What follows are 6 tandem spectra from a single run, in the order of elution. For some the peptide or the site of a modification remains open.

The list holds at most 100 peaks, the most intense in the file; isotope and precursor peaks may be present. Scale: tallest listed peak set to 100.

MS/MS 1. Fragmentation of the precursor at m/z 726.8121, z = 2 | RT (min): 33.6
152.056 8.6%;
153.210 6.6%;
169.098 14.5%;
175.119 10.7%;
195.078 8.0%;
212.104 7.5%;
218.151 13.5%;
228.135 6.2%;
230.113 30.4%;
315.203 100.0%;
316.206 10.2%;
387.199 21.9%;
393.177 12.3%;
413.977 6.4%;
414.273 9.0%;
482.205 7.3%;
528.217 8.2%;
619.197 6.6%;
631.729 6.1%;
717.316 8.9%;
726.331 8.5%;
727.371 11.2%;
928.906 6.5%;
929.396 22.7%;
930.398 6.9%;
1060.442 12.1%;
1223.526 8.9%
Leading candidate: TQYMPDQSDPDR [0.90]
Calculated monoisotopic mass: 1451.5987 Da
Matched intensity: 35%
Cleavages seen: 6 of 11
Measured neutral mass: 1451.610 Da
Fragment matches: 175.119 y1 +R, 387.199 y3 +PD, 717.316 y6 +QSD, 929.396 y8 +PD, 1060.442 y9 +M, 230.113 b2 +TQ, 393.177 b3 +Y, 212.104 b2-H2O, 930.398 y8 isotope

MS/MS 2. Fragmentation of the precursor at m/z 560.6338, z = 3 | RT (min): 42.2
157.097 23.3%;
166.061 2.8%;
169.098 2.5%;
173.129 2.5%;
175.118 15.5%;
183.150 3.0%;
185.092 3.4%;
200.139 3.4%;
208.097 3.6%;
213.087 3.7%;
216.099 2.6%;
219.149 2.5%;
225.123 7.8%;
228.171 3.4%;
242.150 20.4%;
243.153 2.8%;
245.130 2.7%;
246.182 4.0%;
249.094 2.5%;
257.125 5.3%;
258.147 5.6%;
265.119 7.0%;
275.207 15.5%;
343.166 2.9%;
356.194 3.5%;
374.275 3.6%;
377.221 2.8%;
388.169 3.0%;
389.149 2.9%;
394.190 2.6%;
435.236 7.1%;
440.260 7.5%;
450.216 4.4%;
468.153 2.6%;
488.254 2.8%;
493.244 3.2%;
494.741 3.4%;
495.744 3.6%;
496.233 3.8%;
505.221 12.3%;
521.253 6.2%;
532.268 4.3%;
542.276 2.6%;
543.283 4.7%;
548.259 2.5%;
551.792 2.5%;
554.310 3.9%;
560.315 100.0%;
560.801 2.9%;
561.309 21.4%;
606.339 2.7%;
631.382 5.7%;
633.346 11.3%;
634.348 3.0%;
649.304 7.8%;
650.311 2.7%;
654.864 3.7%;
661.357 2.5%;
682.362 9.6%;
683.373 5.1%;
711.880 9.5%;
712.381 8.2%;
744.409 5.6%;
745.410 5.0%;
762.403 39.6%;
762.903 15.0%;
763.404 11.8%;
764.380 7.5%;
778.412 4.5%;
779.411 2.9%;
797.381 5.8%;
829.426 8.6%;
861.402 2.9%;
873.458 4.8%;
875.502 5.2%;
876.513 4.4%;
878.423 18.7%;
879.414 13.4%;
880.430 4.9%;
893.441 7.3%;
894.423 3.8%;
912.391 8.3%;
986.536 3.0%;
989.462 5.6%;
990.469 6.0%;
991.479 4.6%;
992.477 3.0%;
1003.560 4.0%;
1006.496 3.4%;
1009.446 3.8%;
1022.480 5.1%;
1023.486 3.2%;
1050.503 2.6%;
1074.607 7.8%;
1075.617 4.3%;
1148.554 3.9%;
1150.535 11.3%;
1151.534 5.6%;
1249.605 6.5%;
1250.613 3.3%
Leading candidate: GVTGGPHAQIMEQVKK [0.99]
Calculated monoisotopic mass: 1678.8825 Da
Matched intensity: 27%
Cleavages seen: 10 of 15
Measured neutral mass: 1678.880 Da
Fragment matches: 275.207 y2 +KK, 374.275 y3 +V, 631.382 y5 +EQ, 875.502 y7 +IM, 1003.560 y8 +Q, 1074.607 y9 +A, 606.339 y10 2+ +H, 654.864 y11 2+ +P, 711.880 y13 2+ +GG, 762.403 y14 2+ +T, 157.097 b2 +GV, 258.147 b3 +T, 744.409 y6-H2O, 986.536 y8-NH3, 394.190 b9-H2O 2+, 216.099 internal TGG, 389.149 internal MEQ, 712.381 y13 2+ isotope, 745.410 y6-H2O isotope, 762.903 y14 2+ isotope, 763.404 y14 2+ 2nd isotope, 876.513 y7 isotope, 1075.617 y9 isotope

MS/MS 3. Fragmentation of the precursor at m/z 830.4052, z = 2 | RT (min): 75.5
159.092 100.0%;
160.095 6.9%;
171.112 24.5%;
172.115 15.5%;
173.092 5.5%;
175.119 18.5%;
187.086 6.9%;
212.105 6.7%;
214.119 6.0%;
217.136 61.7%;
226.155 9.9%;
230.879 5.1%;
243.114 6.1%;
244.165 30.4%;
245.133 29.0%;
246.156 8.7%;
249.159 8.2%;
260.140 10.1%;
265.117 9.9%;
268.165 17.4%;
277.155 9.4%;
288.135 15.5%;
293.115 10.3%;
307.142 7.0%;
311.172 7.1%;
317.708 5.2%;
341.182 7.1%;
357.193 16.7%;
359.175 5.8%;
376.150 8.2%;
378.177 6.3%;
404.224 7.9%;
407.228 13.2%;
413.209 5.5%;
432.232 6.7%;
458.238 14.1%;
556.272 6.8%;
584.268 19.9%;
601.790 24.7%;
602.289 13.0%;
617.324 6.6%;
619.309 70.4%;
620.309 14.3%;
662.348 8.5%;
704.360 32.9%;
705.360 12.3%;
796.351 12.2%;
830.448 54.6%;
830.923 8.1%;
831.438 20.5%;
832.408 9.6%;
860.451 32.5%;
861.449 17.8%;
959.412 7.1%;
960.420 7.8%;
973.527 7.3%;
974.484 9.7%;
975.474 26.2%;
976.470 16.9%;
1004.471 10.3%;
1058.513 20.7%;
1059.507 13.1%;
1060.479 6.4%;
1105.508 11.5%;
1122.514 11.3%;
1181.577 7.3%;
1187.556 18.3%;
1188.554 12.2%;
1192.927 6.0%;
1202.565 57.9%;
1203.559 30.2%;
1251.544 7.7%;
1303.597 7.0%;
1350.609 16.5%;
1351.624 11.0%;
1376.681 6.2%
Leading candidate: VAWTPTGN[+0.9840]NVPDYPK [0.80] or VAWTPTGNN[+0.9840]VPDYPK [0.15]
The doubt is over which residue is modified.
Measured neutral mass: 1658.796 Da
Fragment matches (best match): 244.165 y2 +PK, 407.228 y3 +Y, 619.309 y5 +PD, 832.408 y7 +NV, 1004.471 y9 +GN[+0.9840], 1105.508 y10 +T, 1202.565 y11 +P, 601.790 y11 2+, 1303.597 y12 +T, 171.112 b2 +VA, 357.193 b3 +W, 458.238 b4 +T, 226.155 y2-H2O, 311.172 internal NVP, 376.150 internal PDY, 584.268 internal PTGN[+0.9840]NV, 159.092 immonium W, 160.095 immonium W isotope, 602.289 y11 2+ isotope, 620.309 y5 isotope, 1203.559 y11 isotope

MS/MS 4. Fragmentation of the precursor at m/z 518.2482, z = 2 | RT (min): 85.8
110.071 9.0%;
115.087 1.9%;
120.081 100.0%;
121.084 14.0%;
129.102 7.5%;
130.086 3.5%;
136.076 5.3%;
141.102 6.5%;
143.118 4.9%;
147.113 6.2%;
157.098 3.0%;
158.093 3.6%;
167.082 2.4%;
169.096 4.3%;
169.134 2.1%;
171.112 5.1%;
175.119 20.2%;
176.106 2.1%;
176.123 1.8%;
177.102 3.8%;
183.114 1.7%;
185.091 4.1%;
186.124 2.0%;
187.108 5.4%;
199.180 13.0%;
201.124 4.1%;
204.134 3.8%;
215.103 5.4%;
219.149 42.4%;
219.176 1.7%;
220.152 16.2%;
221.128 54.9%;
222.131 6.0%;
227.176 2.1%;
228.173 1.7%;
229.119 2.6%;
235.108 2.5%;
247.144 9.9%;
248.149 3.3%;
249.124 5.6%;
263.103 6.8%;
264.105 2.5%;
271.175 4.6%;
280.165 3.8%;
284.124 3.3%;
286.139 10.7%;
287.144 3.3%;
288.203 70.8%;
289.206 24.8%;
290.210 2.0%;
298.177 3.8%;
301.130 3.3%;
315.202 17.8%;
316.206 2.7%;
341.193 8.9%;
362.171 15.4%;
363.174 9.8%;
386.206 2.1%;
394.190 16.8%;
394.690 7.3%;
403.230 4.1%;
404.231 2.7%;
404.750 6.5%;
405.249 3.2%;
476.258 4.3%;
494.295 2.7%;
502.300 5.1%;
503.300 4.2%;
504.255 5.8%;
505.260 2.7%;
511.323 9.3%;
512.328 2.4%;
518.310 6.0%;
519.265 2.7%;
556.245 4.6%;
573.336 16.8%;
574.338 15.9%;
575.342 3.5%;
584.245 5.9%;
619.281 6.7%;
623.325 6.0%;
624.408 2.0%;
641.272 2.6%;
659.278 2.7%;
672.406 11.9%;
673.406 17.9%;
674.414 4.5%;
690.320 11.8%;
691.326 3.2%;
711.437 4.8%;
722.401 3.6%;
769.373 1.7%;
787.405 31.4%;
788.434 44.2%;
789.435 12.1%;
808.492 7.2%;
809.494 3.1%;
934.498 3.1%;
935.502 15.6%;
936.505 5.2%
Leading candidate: TFPADYHGK [0.95]
Calculated monoisotopic mass: 1034.4821 Da
Matched intensity: 32%
Cleavages seen: 7 of 8
Measured neutral mass: 1034.482 Da
Fragment matches: 147.113 y1 +K, 204.134 y2 +G, 341.193 y3 +H, 504.255 y4 +Y, 619.281 y5 +D, 690.320 y6 +A, 394.190 y7 2+ +P, 249.124 b2 +TF, 129.102 y1-H2O, 130.086 y1-NH3, 186.124 y2-H2O, 187.108 y2-NH3, 221.128 a2, 284.124 internal PAD, 584.245 internal PADYH, 110.071 immonium H, 120.081 immonium F, 136.076 immonium Y, 121.084 immonium F isotope, 222.131 a2 isotope, 394.690 y7 2+ isotope, 505.260 y4 isotope, 691.326 y6 isotope

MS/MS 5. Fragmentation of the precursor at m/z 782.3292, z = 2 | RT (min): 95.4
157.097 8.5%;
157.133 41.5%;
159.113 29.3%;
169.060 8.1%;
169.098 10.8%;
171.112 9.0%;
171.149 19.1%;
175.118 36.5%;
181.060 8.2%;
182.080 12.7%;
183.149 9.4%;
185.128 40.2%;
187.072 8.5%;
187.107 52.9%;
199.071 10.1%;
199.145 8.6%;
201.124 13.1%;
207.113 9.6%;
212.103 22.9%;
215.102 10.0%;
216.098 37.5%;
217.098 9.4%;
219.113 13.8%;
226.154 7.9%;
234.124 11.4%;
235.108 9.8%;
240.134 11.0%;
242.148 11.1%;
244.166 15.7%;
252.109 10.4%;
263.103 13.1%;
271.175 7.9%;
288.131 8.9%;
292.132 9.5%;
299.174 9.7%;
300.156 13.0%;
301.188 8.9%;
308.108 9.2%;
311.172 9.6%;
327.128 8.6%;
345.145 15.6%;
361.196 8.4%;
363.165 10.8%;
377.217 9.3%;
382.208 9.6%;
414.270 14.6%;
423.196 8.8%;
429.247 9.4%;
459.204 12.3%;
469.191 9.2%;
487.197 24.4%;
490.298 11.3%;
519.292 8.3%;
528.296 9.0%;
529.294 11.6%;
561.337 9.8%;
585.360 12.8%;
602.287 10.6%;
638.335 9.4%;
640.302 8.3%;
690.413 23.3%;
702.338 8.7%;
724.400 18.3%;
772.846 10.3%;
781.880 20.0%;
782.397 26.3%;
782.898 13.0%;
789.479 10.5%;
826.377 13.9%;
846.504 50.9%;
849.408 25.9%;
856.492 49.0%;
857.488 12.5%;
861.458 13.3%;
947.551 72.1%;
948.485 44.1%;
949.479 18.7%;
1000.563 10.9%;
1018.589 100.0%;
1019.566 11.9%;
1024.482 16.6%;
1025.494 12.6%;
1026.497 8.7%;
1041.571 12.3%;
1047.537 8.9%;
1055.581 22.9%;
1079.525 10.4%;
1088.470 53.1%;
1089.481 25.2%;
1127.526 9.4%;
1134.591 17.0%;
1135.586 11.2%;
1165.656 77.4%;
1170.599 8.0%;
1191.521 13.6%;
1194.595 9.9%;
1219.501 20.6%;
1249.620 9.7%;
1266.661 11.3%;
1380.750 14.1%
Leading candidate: M[+15.9949]TTHPIEFDMYY [0.65] or MTTH[+15.9949]PIEFDMYY [0.05]
The doubt is over which residue is modified.
Measured neutral mass: 1562.644 Da
Fragment matches (best match): 182.080 y1 +Y, 345.145 y2 +Y, 487.197 b4, 826.377 b7 +PIE, 1088.470 b9 +FD, 1219.501 b10 +M, 423.196 b4-CH4SO, 469.191 b4-H2O, 459.204 a4, 1191.521 a10, 1089.481 b9 isotope

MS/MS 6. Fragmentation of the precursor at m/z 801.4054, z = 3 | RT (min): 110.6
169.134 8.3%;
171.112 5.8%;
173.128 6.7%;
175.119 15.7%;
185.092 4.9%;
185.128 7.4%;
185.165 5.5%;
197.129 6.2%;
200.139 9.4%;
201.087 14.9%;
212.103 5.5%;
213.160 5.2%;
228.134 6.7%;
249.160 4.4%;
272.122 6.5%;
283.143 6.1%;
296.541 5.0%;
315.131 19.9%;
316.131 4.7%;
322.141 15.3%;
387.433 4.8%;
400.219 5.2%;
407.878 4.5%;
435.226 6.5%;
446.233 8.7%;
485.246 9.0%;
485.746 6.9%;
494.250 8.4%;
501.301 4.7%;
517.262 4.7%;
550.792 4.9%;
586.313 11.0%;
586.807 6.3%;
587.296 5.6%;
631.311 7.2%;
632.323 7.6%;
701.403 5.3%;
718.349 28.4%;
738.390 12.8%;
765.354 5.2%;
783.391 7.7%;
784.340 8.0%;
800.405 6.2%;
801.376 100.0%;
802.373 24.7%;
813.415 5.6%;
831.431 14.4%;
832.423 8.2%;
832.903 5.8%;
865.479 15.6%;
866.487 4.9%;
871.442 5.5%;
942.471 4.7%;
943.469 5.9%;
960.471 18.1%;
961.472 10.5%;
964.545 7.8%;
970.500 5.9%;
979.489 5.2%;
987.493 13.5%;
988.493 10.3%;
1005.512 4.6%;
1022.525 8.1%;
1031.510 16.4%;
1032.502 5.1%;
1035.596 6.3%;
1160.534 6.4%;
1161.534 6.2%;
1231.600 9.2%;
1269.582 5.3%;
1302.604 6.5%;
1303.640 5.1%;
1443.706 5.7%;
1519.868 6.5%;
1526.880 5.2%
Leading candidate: MNK[+57.0215]GELVSAIAAEAELSNAAAER [0.50] or [+57.0215]-MNKGELVSAIAAEAELSNAAAER [0.10]
The doubt is over which residue is modified.
Measured neutral mass: 2401.194 Da
Fragment matches (best match): 175.119 y1 +R, 446.233 y4 +AAE, 631.311 y6 +NA, 718.349 y7 +S, 831.431 y8 +L, 960.471 y9 +E, 1031.510 y10 +A, 1231.600 y12 +AE, 987.493 b9, 494.250 b9 2+, 550.792 b10 2+ +I, 586.313 b11 2+ +A, 943.469 b18 2+, 813.415 y8-H2O, 942.471 y9-H2O, 485.246 b9-H2O 2+, 1005.512 b20-H2O 2+, 272.122 internal AAE, 485.746 b9-H2O 2+ isotope, 961.472 y9 isotope, 988.493 b9 isotope

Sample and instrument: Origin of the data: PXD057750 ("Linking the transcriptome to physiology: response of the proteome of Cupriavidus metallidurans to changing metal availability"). Source species: Cupriavidus metallidurans CH34. Experimental condition: medium: Tris-buffered mineral salt medium with sodium gluconate. Cleaved with trypsin. Instrument used: Orbitrap Exploris 480. Fragmentation used: HCD.